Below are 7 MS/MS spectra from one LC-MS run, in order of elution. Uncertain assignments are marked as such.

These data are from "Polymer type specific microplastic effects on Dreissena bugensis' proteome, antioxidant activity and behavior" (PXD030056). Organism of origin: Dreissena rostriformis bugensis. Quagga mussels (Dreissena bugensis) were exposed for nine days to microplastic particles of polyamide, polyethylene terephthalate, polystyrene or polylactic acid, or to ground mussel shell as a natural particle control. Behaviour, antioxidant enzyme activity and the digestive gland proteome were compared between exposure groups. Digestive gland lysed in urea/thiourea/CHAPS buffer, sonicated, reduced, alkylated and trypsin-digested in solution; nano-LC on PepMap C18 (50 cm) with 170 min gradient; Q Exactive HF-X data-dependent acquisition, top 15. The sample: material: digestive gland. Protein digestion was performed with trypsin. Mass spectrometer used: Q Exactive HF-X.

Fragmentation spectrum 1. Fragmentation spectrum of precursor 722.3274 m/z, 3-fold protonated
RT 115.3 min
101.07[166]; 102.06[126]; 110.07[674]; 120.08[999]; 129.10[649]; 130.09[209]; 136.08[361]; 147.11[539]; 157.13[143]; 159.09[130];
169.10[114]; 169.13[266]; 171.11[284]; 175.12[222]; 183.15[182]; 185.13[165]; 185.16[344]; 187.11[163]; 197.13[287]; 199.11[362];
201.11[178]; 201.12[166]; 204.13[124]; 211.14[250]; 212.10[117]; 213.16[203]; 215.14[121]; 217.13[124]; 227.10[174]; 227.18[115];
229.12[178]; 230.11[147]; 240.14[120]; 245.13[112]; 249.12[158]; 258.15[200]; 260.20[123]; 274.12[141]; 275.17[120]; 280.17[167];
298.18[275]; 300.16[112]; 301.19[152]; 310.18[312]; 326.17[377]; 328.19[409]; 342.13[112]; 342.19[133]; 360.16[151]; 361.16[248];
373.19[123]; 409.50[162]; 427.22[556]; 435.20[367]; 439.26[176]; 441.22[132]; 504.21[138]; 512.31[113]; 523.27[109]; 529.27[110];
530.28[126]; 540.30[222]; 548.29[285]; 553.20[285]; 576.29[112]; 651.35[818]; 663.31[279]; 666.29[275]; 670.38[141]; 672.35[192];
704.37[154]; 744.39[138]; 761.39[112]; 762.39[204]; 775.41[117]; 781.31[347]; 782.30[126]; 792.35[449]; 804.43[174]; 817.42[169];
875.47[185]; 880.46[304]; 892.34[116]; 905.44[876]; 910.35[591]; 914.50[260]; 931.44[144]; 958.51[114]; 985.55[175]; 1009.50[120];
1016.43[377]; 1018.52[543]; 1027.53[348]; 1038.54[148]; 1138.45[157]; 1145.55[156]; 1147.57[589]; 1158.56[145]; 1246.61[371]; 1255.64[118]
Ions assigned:
147.11 y(1)
310.18 y(2)
441.22 y(3)
651.35 y(5)
880.46 y(7)
1027.53 y(8)
1158.56 y(9)
553.20 b(5)
666.29 b(6)
781.31 b(7)
910.35 b(8)
504.21 b(9)²⁺
1138.45 b(10)
129.10 y(1)-H2O
130.09 y(1)-NH3
762.39 y(6)-NH3
1009.50 y(8)-H2O
892.34 b(8)-H2O
342.13 int DEP
342.19 int PLM
101.07 immonium Q
102.06 immonium E
110.07 immonium H
120.08 immonium F
136.08 immonium Y
Peptide candidates:
* N(deam)GHNEIDEPMFTQPLMYK, probability 90%
* NGHN(deam)EIDEPMFTQPLMYK, probability 10%
Theoretical neutral mass: 2163.9605 Da; Error: -0.1 ppm; Backbone bonds with an ion: 11 of 17; From protein: oxoglutarate dehydrogenase (succinyl-transferring) (DPMN_024570, A0A9D4LPE3); Observed mass: 2163.960 Da

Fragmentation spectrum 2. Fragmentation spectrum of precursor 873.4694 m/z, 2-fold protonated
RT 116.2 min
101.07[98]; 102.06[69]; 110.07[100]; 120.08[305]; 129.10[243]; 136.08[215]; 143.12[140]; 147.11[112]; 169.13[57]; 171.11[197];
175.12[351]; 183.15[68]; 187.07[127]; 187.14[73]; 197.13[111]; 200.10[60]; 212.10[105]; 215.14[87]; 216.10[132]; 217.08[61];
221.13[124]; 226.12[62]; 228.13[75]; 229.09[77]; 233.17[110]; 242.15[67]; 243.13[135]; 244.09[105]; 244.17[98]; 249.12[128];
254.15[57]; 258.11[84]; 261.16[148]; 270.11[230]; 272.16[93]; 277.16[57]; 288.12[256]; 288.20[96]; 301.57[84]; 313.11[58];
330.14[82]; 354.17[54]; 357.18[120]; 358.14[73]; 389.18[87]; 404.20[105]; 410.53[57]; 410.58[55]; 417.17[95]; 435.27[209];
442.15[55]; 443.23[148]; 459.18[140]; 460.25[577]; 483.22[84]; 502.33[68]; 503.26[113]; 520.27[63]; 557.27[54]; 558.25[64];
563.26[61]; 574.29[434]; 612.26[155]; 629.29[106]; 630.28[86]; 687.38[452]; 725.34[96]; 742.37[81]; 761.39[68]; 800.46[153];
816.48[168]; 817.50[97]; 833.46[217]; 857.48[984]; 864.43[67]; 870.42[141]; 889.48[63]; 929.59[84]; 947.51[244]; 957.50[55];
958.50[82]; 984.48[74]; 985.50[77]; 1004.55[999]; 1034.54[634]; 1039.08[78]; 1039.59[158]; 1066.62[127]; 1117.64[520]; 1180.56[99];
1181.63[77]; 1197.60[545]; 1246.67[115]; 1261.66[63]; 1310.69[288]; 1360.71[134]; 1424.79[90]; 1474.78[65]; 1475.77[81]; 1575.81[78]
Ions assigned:
175.12 y(1)
460.25 y(4)
574.29 y(5)
687.38 y(6)
800.46 y(7)
857.48 y(8)
1004.55 y(9)
1117.64 y(10)
1246.67 y(11)
1360.71 y(12)
1474.78 y(13)
1575.81 y(14)
171.11 b(2)
272.16 b(3)
629.29 b(6)
742.37 b(7)
443.23 y(4)-NH3
557.27 y(5)-NH3
254.15 b(3)-H2O
483.22 b(5)-NH3
612.26 b(6)-NH3
725.34 b(7)-NH3
143.12 a(2)
244.17 a(3)
215.14 int EL-CO
216.10 int TN
228.13 int IN
229.09 int NN
233.17 int LF-CO
243.13 int EL
244.09 int NE
261.16 int LF
330.14 int TNN
357.18 int NEL
358.14 int NNE
459.18 int TNNE
102.06 immonium E
120.08 immonium F
1475.77 y(13) iso1
Peptide candidates:
* AVTNNELFGIINP(ox)ATR, probability 40%
* something else, probability 60%
Observed mass: 1744.924 Da

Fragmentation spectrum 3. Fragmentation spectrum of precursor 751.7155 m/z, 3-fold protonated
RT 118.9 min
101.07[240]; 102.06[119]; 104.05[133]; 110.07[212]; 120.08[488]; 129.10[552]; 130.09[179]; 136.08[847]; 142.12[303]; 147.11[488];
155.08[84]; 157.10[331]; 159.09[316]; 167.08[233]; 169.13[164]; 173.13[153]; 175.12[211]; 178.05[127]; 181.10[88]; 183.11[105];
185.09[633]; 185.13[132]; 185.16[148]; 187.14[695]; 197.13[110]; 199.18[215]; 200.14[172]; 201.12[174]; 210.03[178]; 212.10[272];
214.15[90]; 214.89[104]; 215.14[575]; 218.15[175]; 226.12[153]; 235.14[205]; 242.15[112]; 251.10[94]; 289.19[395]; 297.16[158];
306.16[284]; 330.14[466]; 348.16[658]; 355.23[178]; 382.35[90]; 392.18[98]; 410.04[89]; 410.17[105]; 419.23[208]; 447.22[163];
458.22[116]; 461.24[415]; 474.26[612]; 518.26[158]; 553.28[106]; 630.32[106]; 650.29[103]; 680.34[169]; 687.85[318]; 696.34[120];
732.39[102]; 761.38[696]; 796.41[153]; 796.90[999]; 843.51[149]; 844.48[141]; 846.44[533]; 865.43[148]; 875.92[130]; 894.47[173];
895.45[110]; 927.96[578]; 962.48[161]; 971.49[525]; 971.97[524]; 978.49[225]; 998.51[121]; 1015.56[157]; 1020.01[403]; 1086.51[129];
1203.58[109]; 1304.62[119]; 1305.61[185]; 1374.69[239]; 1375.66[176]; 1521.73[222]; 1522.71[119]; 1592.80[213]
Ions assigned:
147.11 y(1)
218.15 y(2)
289.19 y(3)
461.24 y(5)
843.51 y(8)
1374.69 y(13)
687.85 y(13)²⁺
761.38 y(14)²⁺
1592.80 y(15)
796.90 y(15)²⁺
846.44 y(16)²⁺
927.96 y(17)²⁺
971.49 y(18)²⁺
1020.01 y(19)²⁺
680.34 y(19)³⁺
215.14 b(2)
732.39 b(7)
129.10 y(1)-H2O
130.09 y(1)-NH3
200.14 y(2)-H2O
201.12 y(2)-NH3
962.48 y(18)-H2O²⁺
197.13 b(2)-H2O
187.14 a(2)
157.10 int PS-CO
167.08 int PS-H2O
185.09 int PS
251.10 int SY
330.14 int PSY-H2O
348.16 int PSY
447.22 int PSYV
518.26 int PSYVA
102.06 immonium E
120.08 immonium F
136.08 immonium Y
Peptide candidates:
* ITPSYVAFSED(me)GERLIGDAAK, probability 40%
* ITPSYVAFSE(me)DGERLIGDAAK, probability 25%
* ITPSYVAFSEDGE(me)RLIGDAAK, probability 25%
* something else, probability 10%
From protein: Heat shock protein 70 (DPMN_156139, A0A9D4JC18); Observed mass: 2252.125 Da

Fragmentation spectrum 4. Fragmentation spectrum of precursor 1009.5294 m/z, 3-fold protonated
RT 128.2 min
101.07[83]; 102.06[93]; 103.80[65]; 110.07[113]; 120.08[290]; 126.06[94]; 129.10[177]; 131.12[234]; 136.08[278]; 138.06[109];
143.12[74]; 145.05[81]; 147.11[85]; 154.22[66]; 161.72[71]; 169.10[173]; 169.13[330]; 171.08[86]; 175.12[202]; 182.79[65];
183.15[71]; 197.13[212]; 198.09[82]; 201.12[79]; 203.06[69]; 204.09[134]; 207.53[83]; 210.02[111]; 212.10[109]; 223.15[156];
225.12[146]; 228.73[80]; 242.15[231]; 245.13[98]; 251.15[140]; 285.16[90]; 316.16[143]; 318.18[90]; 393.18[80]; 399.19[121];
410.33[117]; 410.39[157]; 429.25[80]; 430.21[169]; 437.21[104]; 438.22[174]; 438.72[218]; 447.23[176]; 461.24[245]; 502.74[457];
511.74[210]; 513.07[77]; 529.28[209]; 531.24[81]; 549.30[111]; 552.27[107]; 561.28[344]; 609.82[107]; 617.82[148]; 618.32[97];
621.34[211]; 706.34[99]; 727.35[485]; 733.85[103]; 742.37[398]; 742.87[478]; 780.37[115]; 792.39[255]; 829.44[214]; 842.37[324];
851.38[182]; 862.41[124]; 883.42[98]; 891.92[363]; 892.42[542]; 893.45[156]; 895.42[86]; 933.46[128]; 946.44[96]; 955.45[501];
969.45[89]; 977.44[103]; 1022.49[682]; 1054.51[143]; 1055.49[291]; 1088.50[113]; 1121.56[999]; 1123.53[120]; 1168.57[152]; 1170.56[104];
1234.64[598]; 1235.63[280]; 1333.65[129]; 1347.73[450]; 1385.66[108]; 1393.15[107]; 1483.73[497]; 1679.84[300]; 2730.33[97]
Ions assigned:
147.11 y(1)
318.18 y(3)
727.35 y(8)
842.37 y(9)
955.45 y(10)
1054.51 y(11)
1168.57 y(12)
1483.73 y(15)
742.37 y(15)²⁺
1679.84 y(17)
251.15 b(2)
437.21 b(4)
621.34 b(6)
792.39 b(8)
893.45 b(9)
447.23 b(9)²⁺
1022.49 b(10)
511.74 b(10)²⁺
1121.56 b(11)
561.28 b(11)²⁺
1234.64 b(12)
617.82 b(12)²⁺
1347.73 b(13)
129.10 y(1)-H2O
733.85 y(15)-NH3²⁺
438.22 b(9)-H2O²⁺
502.74 b(10)-H2O²⁺
552.27 b(11)-H2O²⁺
223.15 a(2)
169.10 int PA
169.13 int PV-CO
197.13 int PV
242.15 int LAG
316.16 int PAF
430.21 int PAFN
529.28 int PAFNV
102.06 immonium E
110.07 immonium H
120.08 immonium F
742.87 y(15)²⁺ iso1
Peptide candidates:
* HIADLAGNTEVILPVPAFNVIN(deam)GGSHAGNK, probability 99%
Theoretical neutral mass: 3025.5621 Da; Error: +1.4 ppm; Backbone bonds with an ion: 17 of 29; From protein: Enolase (DPMN_159151, A0A9D4IQG2); Observed mass: 3025.566 Da

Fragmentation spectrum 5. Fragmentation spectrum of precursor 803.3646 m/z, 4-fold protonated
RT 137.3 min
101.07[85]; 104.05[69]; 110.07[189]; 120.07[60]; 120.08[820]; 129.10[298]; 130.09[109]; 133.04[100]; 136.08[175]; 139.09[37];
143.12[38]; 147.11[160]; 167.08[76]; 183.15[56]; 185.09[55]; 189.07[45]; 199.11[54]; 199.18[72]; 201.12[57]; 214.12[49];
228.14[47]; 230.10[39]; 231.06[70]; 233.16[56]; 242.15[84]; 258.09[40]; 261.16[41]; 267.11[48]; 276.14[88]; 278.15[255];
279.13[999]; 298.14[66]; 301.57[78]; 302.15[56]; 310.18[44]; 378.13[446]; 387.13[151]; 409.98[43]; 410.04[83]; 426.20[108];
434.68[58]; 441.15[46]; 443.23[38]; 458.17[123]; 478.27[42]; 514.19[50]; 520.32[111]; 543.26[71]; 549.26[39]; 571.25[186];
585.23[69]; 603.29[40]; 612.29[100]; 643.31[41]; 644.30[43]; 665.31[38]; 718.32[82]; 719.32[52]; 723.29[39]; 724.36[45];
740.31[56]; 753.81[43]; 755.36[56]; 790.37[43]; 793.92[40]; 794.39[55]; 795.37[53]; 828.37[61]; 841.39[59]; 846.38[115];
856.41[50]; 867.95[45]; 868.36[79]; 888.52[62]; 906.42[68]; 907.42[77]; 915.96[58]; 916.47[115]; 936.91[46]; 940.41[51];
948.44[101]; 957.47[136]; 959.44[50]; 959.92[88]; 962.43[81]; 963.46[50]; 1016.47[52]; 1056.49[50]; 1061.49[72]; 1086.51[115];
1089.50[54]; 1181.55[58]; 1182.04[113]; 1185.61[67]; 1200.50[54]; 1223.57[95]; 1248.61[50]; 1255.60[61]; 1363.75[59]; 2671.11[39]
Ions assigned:
147.11 y(1)
278.15 y(2)
478.27 y(4)
755.36 y(6)
856.41 y(7)
957.47 y(8)
1086.51 y(9)
1223.57 y(10)
612.29 y(10)²⁺
906.42 y(16)²⁺
258.09 b(2)
387.13 b(3)
129.10 y(1)-H2O
130.09 y(1)-NH3
603.29 y(10)-H2O²⁺
1056.49 y(19)-NH3²⁺
133.04 a(1)
230.10 a(2)
242.15 int AGI
302.15 int LGM
101.07 immonium Q
104.05 immonium M
110.07 immonium H
120.08 immonium F
136.08 immonium Y
Peptide candidates:
* C(cam)PESM(ox)FQPSFLGMESAGIHETTYNSIMK with an M+2 precursor, probability 65%
* C(cam)PESMFQPSFLGM(ox)ESAGIHETTYNSIMK with an M+2 precursor, probability 10%
* C(cam)PESMFQP(ox)SFLGMESAGIHETTYNSIMK with an M+2 precursor, probability 10%
From protein: Actin (DPMN_146333, A0A9D4F5N1); Observed mass: 3209.429 Da (M+2 peak)

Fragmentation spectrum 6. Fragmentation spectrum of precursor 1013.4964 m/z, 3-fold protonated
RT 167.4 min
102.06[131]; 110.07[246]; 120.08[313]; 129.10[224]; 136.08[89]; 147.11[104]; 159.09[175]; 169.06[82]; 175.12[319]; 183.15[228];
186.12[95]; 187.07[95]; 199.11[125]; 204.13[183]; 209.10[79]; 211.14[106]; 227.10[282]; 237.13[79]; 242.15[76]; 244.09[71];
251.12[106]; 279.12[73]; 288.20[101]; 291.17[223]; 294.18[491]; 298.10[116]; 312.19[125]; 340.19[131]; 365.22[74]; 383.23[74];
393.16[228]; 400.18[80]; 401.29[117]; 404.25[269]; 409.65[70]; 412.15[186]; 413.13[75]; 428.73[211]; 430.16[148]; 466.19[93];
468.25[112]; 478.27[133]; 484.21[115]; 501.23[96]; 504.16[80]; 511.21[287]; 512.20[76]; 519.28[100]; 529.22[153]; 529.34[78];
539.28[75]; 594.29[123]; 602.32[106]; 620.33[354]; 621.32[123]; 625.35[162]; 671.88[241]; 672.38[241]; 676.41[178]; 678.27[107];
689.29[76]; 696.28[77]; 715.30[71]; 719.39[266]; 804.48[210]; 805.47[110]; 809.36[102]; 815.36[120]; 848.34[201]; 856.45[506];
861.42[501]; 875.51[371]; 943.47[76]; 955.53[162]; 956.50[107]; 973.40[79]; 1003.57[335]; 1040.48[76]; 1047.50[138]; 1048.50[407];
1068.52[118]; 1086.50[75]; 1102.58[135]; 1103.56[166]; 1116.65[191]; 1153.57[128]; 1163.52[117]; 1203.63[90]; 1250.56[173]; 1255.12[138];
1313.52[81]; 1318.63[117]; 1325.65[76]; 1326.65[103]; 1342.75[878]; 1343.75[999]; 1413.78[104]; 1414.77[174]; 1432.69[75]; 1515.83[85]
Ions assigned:
147.11 y(1)
204.13 y(2)
291.17 y(3)
404.25 y(4)
519.28 y(5)
620.33 y(6)
719.39 y(7)
856.45 y(8)
428.73 y(8)²⁺
955.53 y(9)
478.27 y(9)²⁺
1102.58 y(10)
1203.63 y(11)
602.32 y(11)²⁺
1432.69 y(13)
1103.56 y(20)²⁺
1255.12 y(23)²⁺
187.07 b(2)
430.16 b(4)
529.22 b(5)
1040.48 b(10)
1153.57 b(11)
129.10 y(1)-H2O
186.12 y(2)-H2O
169.06 b(2)-H2O
298.10 b(3)-H2O
412.15 b(4)-H2O
413.13 b(4)-NH3
511.21 b(5)-H2O
512.20 b(5)-NH3
715.30 b(7)-H2O
815.36 b(8)-NH3
102.06 a(1)
501.23 a(5)
110.07 immonium H
120.08 immonium F
Peptide candidates:
* EGENVFGVAHIFASFNDTFVHVTDLSGK with an M+1 precursor, probability 99%
Theoretical neutral mass: 3036.4618 Da; Backbone bonds with an ion: 18 of 27; Observed mass: 3037.467 Da (M+1 peak)

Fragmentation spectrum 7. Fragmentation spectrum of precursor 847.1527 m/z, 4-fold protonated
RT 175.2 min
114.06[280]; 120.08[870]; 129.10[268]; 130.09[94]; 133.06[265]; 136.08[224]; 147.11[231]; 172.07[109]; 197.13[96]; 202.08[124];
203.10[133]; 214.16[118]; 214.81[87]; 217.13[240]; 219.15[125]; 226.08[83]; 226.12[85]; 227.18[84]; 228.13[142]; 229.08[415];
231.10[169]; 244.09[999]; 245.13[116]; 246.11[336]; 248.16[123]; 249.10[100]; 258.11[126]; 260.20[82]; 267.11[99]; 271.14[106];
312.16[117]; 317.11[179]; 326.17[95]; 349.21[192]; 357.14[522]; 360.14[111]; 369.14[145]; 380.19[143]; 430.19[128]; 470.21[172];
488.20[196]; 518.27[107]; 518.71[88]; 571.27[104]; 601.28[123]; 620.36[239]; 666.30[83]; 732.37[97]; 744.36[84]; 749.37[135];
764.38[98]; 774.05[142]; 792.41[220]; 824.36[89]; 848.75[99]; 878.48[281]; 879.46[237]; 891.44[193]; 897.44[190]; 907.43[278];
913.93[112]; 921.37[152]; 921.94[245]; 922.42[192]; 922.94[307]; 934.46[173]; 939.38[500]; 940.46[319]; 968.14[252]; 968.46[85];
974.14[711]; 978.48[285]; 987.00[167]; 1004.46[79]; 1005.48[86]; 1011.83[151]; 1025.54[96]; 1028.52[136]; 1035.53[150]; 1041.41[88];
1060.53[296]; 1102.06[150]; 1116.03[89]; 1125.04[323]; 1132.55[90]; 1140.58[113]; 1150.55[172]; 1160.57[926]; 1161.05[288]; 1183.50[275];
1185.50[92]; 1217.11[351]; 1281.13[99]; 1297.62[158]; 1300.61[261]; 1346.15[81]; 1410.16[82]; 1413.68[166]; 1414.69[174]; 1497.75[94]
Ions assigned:
147.11 y(1)
260.20 y(2)
878.48 y(7)
1025.54 y(8)
1140.58 y(9)
1300.61 y(10)
1413.68 y(11)
921.94 y(15)²⁺
978.48 y(16)²⁺
1281.13 y(21)²⁺
267.11 b(2)
380.19 b(3)
824.36 b(7)
939.38 b(8)
518.71 b(9)²⁺
1183.50 b(10)
129.10 y(1)-H2O
130.09 y(1)-NH3
249.10 b(2)-H2O
921.37 b(8)-H2O
317.11 int NSD
430.19 int LNSD
732.37 int PFKDMI
120.08 immonium F
1414.69 y(11) iso1
Peptide candidates:
* EHLTNDNDPFFVLNSDIIC(cam)DFPFKDMIK with an M+1 precursor, probability 99%
Theoretical neutral mass: 3383.5843 Da; Backbone bonds with an ion: 15 of 27; From protein: mannose-1-phosphate guanylyltransferase (DPMN_005104, A0A9D4MRI8); Observed mass: 3384.582 Da (M+1 peak)